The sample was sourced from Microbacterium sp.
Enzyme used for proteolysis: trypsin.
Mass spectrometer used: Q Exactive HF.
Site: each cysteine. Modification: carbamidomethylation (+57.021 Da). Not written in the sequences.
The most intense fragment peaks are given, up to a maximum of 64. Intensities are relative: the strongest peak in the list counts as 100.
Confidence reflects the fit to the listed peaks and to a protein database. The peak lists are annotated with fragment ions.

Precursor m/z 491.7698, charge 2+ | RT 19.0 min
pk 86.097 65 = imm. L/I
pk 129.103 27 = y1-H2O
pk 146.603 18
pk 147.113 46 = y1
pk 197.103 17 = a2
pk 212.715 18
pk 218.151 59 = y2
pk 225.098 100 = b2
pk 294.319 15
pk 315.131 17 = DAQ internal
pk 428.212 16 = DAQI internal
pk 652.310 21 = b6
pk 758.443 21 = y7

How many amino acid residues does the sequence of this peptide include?
The peptide is 9 residues long.

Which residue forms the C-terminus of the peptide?
Lysine (K).

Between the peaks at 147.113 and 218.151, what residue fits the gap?
The gap amounts to 71.038; the matching residue is alanine (A) at residue mass 71.037.

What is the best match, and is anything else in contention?
SHDAQIIAK (confidence 99%)